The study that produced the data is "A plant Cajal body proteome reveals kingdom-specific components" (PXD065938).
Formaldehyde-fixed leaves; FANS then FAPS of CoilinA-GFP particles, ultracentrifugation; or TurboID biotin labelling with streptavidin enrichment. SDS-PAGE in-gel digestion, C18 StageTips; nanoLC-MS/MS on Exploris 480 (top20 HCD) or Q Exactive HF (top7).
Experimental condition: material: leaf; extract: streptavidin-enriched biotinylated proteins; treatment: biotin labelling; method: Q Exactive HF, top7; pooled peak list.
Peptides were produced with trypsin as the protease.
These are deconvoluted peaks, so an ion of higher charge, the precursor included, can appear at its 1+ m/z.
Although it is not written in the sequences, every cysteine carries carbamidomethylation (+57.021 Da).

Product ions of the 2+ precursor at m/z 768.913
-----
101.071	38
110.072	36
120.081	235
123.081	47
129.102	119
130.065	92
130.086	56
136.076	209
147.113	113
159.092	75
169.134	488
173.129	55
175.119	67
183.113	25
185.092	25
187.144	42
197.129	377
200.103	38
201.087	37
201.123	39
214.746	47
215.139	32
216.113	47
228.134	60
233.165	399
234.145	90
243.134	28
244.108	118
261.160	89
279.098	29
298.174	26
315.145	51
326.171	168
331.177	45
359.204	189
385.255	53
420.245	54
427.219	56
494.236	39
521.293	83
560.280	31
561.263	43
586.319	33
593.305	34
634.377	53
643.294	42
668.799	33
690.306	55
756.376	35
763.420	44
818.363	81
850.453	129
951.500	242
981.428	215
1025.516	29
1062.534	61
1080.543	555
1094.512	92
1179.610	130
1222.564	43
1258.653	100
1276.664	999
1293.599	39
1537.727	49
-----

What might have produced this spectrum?
1. FIPVETSEITSVSK, 0.99

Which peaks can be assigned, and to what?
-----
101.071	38 [unassigned]
110.072	36 [unassigned]
120.081	235 [imm. F]
123.081	47 [unassigned]
129.102	119 [y1-H2O]
130.065	92 [unassigned]
130.086	56 [y1-NH3]
136.076	209 [unassigned]
147.113	113 [y1]
159.092	75 [unassigned]
169.134	488 [PV-CO internal]
173.129	55 [unassigned]
175.119	67 [unassigned]
183.113	25 [unassigned]
185.092	25 [unassigned]
187.144	42 [IT-CO internal]
197.129	377 [PV internal]
200.103	38 [unassigned]
201.087	37 [unassigned]
201.123	39 [unassigned]
214.746	47 [unassigned]
215.139	32 [IT internal]
216.113	47 [unassigned]
228.134	60 [unassigned]
233.165	399 [a2]
234.145	90 [y2]
243.134	28 [EI internal]
244.108	118 [unassigned]
261.160	89 [b2]
279.098	29 [unassigned]
298.174	26 [unassigned]
315.145	51 [unassigned]
326.171	168 [PVE internal]
331.177	45 [unassigned]
359.204	189 [unassigned]
385.255	53 [unassigned]
420.245	54 [y4]
427.219	56 [PVET internal]
494.236	39 [unassigned]
521.293	83 [y5]
560.280	31 [unassigned]
561.263	43 [unassigned]
586.319	33 [b5]
593.305	34 [unassigned]
634.377	53 [y6]
643.294	42 [PVETSE internal]
668.799	33 [unassigned]
690.306	55 [unassigned]
756.376	35 [unassigned]
763.420	44 [y7]
818.363	81 [unassigned]
850.453	129 [y8]
951.500	242 [y9]
981.428	215 [unassigned]
1025.516	29 [unassigned]
1062.534	61 [y10-H2O]
1080.543	555 [y10]
1094.512	92 [unassigned]
1179.610	130 [y11]
1222.564	43 [unassigned]
1258.653	100 [y12-H2O]
1276.664	999 [y12]
1293.599	39 [unassigned]
1537.727	49 [unassigned]
-----

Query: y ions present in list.
y1, y2, y4, y5, y6, y7, y8, y9, y10, y11 and y12.

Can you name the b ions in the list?
b2 and b5.

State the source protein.
Carbon catabolite repressor protein 4 homolog 4 isoform X1 (LOC104224981, A0A1U7W4R8, Nicotiana sylvestris), residues 38 to 51.

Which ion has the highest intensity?
m/z 1276.664 = y12; the last 12 residues (PVETSEITSVSK), charge 1+.